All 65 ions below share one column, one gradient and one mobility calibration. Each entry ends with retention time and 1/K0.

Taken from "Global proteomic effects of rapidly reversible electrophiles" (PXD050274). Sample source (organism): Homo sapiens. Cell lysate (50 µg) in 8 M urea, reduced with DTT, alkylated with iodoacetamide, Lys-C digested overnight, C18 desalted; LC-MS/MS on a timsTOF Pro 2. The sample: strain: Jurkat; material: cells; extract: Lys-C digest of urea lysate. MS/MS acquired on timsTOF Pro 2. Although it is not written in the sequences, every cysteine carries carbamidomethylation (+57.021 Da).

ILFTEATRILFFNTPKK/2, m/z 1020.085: 42.1 min, 1/K0 1.252
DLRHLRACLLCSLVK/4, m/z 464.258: 35.8 min, 1/K0 0.765
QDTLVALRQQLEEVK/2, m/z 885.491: 36.1 min, 1/K0 1.148
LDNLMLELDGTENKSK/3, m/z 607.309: 34.2 min, 1/K0 0.897
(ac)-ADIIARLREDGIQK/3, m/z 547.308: 39.3 min, 1/K0 0.793
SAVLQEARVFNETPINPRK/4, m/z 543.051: 29.7 min, 1/K0 0.829
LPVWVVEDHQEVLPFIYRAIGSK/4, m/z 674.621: 46.1 min, 1/K0 0.926
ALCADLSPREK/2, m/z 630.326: 21.4 min, 1/K0 0.954
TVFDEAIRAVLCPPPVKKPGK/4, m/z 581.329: 40.4 min, 1/K0 0.784
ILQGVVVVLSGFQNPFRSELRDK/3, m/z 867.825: 46.0 min, 1/K0 1.043
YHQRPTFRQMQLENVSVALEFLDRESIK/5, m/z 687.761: 41.1 min, 1/K0 0.975
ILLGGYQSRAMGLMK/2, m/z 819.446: 33.9 min, 1/K0 1.116
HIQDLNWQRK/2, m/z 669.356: 21.1 min, 1/K0 0.960
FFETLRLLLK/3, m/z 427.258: 43.7 min, 1/K0 0.727
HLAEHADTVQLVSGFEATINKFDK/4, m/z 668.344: 40.3 min, 1/K0 0.971
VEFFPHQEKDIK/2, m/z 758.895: 24.7 min, 1/K0 1.044
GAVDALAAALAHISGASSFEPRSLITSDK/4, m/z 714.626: 49.2 min, 1/K0 0.943
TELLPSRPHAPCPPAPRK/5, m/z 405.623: 22.1 min, 1/K0 0.739
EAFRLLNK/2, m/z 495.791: 26.1 min, 1/K0 0.816
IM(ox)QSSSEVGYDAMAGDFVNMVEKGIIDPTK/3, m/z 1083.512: 50.7 min, 1/K0 1.199
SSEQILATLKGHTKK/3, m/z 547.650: 22.9 min, 1/K0 0.794
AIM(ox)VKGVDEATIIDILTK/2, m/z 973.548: 44.6 min, 1/K0 1.186
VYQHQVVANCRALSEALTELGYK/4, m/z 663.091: 38.1 min, 1/K0 0.873
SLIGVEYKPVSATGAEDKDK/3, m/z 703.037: 26.4 min, 1/K0 0.970
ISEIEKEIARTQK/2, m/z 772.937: 22.9 min, 1/K0 1.054
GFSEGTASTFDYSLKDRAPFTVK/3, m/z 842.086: 34.0 min, 1/K0 1.024
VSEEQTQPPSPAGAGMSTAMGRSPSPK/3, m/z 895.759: 25.0 min, 1/K0 1.058
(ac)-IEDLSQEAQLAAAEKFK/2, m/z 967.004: 40.6 min, 1/K0 1.175
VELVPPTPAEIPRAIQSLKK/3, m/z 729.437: 37.9 min, 1/K0 0.925
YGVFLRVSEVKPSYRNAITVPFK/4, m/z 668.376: 35.4 min, 1/K0 0.943
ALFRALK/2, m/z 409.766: 24.4 min, 1/K0 0.782
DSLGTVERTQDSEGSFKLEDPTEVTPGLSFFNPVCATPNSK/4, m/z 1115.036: 42.9 min, 1/K0 0.941
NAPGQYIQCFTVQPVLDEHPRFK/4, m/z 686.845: 36.6 min, 1/K0 0.876
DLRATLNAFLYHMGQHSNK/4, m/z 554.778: 43.2 min, 1/K0 0.780
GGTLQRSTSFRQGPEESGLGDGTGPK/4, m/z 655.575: 22.6 min, 1/K0 0.916
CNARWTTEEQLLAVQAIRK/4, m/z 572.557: 32.3 min, 1/K0 0.839
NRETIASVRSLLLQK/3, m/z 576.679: 31.4 min, 1/K0 0.880
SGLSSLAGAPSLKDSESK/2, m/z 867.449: 27.4 min, 1/K0 1.074
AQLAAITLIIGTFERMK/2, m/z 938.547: 55.3 min, 1/K0 1.232
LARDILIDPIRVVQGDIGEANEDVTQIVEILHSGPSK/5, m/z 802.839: 55.0 min, 1/K0 1.052
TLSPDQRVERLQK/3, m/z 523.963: 19.6 min, 1/K0 0.794
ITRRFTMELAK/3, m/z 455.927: 23.6 min, 1/K0 0.797
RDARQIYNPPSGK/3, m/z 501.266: 16.9 min, 1/K0 0.785
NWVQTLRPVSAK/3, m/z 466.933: 28.9 min, 1/K0 0.803
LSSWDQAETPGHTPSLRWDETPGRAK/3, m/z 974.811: 29.1 min, 1/K0 0.985
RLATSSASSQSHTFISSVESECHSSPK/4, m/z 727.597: 24.5 min, 1/K0 0.978
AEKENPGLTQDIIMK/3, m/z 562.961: 28.1 min, 1/K0 0.771
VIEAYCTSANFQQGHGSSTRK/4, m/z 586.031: 21.5 min, 1/K0 0.831
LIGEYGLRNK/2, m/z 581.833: 23.3 min, 1/K0 0.918
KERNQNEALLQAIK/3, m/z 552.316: 24.7 min, 1/K0 0.825
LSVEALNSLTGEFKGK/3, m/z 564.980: 37.3 min, 1/K0 0.831
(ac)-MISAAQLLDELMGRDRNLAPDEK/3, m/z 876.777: 53.7 min, 1/K0 1.019
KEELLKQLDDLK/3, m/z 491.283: 29.7 min, 1/K0 0.793
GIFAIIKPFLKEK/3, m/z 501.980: 41.0 min, 1/K0 0.768
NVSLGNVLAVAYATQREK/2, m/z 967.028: 39.7 min, 1/K0 1.265
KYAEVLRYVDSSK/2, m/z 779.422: 26.0 min, 1/K0 1.071
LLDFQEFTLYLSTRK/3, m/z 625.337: 46.4 min, 1/K0 0.869
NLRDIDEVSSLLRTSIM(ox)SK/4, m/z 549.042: 39.3 min, 1/K0 0.836
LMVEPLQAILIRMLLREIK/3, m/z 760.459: 55.4 min, 1/K0 0.969
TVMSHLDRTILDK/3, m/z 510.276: 27.0 min, 1/K0 0.788
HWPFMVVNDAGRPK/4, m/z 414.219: 31.3 min, 1/K0 0.731
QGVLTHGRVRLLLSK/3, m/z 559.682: 25.1 min, 1/K0 0.835
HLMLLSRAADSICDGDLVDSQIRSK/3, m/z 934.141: 34.3 min, 1/K0 1.154
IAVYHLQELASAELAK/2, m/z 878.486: 36.0 min, 1/K0 1.127
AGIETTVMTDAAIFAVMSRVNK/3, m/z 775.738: 48.7 min, 1/K0 0.993